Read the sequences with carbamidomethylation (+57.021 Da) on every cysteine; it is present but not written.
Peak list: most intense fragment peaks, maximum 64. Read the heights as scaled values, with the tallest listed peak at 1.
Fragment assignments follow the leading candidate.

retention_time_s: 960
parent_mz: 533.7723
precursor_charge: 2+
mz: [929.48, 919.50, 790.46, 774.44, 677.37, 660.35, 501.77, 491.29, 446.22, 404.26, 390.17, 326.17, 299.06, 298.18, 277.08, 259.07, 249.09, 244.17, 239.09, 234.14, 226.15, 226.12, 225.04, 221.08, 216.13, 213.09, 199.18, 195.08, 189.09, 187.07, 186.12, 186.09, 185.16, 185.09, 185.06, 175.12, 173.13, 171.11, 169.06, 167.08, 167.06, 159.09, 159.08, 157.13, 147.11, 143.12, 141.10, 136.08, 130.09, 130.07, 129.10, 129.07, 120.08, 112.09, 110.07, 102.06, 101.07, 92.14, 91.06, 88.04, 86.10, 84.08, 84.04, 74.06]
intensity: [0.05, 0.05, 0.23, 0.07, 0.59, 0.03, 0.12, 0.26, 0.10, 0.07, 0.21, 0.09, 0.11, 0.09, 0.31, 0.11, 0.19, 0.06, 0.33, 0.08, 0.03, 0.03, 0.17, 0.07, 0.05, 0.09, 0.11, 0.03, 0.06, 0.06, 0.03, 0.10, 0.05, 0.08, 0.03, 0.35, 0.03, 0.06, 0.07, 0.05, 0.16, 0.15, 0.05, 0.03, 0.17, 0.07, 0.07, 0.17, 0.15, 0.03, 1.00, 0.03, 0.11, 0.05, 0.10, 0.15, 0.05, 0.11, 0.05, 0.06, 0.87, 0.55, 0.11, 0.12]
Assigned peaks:
y1 +R	175.12
y3 +TK	404.26
y4 +S	491.29
y5 +W	677.37
y6 +I	790.46
y7 +E	919.50
b2 +M[+15.9949]E	277.08
b3 +I	390.17
y5-NH3	660.35
b2-CH4SO	213.09
b2-H2O	259.07
b3-CH4SO	326.17
a2	249.09
parent-CH4SO++	501.77
imm. T	74.06
imm. E-H2O	84.04
imm. K-NH3	84.08
imm. L/I	86.10
imm. E	102.06
imm. R-NH3	112.09
imm. W	159.09
Hits:
1. M[+15.9949]EIWSTKR (confidence 99%)
Modified residues: oxidation on M1 | Formula: C46H75N13O14S | Mass error: +2.2 ppm | Explained intensity: 52% | Bonds covered: 6 of 7 | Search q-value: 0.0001 | From protein: CzcB-like alpha-helical hairpin domain-containing protein (Cst_c23880, L7VUT6) | Residues: 246-253 | Neutral mass: 1065.530 Da | Order not shown by the fragments: T6-K7

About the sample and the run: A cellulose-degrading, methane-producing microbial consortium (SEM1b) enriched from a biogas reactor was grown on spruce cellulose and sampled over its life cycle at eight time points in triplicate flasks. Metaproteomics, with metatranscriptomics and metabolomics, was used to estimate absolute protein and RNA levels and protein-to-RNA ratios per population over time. Recorded for this sample: organism: SEM1b microbial consortium (Ruminiclostridium thermocellum, Coprothermobacter proteolyticus, Methanothermobacter thermautotrophicus and others); material: cells from culture; medium: spruce cellulose medium; time: 23 h. Digestion of the proteins employed trypsin. The measurements used Q Exactive as the mass spectrometer and HCD for fragmentation.